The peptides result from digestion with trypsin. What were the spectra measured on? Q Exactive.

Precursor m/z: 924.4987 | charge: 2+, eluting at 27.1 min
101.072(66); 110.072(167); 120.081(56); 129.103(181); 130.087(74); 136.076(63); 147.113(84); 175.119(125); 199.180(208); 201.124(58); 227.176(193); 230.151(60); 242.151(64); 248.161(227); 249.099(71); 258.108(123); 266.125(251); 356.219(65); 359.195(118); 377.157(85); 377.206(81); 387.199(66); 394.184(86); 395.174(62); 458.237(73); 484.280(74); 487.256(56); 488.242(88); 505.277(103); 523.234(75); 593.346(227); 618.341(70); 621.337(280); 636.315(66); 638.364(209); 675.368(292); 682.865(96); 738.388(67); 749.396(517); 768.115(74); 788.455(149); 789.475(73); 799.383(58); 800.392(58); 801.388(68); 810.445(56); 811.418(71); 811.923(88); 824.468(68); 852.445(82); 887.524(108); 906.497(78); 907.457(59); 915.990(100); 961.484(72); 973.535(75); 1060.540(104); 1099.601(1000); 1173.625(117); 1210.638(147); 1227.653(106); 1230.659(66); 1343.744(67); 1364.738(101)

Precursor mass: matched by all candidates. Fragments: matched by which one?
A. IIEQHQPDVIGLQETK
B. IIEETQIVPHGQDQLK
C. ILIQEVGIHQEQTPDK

Final answer: A, IIEQHQPDVIGLQETK. b and y ions matched to peaks: 22 for A, 4 for B and 4 for C.

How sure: 99%
Explained peaks:
| m/z | ion |
|---|---|
| 101.07 | imm. Q |
| 110.07 | imm. H |
| 129.10 | y1-18 |
| 130.09 | y1-17 |
| 147.11 | y1 |
| 199.18 | a2 |
| 227.18 | b2 |
| 230.15 | y2-18 |
| 242.15 | int LQ |
| 248.16 | y2 |
| 258.11 | int EQ |
| 266.13 | int QH |
| 356.22 | b3 |
| 359.20 | y3-18 |
| 377.21 | y3 |
| 394.18 | int QHQ |
| 484.28 | b4 |
| 487.26 | y4-18 |
| 488.24 | y4-17 |
| 593.35 | a5 |
| 618.34 | y5 |
| 621.34 | b5 |
| 675.37 | y6 |
| 682.87 | y12^2 |
| 738.39 | y13-17^2 |
| 749.40 | b6 |
| 788.46 | y7 |
| 811.42 | y14^2 |
| 811.92 | y14^2 iso1 |
| 887.52 | y8 |
| 915.99 | p-17^2 |
| 961.48 | b8 |
| 1060.54 | b9 |
| 1099.60 | y10 |
| 1173.63 | b10 |
| 1210.64 | y11-17 |
| 1227.65 | y11 |
| 1230.66 | b11 |
| 1343.74 | b12 |
| 1364.74 | y12 |